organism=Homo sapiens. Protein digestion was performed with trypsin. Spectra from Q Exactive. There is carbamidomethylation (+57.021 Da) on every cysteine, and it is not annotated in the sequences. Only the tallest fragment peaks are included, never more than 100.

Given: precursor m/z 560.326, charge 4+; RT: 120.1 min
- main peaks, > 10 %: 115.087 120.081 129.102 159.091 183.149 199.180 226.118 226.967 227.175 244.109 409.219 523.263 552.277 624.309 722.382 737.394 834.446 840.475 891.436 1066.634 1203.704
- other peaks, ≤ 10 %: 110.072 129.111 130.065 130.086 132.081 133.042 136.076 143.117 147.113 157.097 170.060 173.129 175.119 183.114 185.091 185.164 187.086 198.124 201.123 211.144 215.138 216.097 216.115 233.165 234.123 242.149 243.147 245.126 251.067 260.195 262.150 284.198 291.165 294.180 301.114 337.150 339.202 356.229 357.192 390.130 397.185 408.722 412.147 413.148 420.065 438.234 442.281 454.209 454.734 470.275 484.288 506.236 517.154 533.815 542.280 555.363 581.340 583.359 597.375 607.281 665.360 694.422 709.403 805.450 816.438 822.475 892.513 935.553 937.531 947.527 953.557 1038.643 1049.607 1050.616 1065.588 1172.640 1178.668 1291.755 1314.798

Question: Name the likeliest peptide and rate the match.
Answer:
* LLGWIQNKLPQLPITNFSR [99%]

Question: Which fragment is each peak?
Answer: {"120.08": "F immonium", "159.09": "W immonium", "175.12": "y1", "183.15": "internal LP-CO", "198.12": "internal PQ-CO", "199.18": "a2", "211.14": "internal LP", "215.14": "internal IT", "216.10": "internal TN", "216.12": "internal GW-CO", "226.12": "internal PQ", "227.18": "b2", "242.15": "internal IQ", "243.15": "internal NK", "244.11": "internal GW", "245.13": "y2-NH3", "262.15": "y2", "284.20": "b3", "339.20": "internal LPQ", "356.23": "internal NKL", "357.19": "internal LGW", "408.72": "y7-H2O²⁺", "409.22": "y3", "442.28": "a4", "470.28": "b4", "484.29": "internal IQNK", "506.24": "y4-NH3", "523.26": "y4", "555.36": "a5", "583.36": "b5", "607.28": "y5-NH3", "624.31": "y5", "737.39": "y6", "816.44": "y7-H2O", "834.45": "y7", "935.55": "b8-H2O", "947.53": "y8", "953.56": "b8", "1038.64": "a9", "1049.61": "b9-NH3", "1050.62": "b9-NH3 iso1", "1066.63": "b9", "1172.64": "y10", "1291.76": "b11"}

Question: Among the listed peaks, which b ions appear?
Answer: b2, b3, b4, b5, b8, b9 and b11.

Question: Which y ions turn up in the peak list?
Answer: y1, y2, y3, y4, y5, y6, y7, y8 and y10.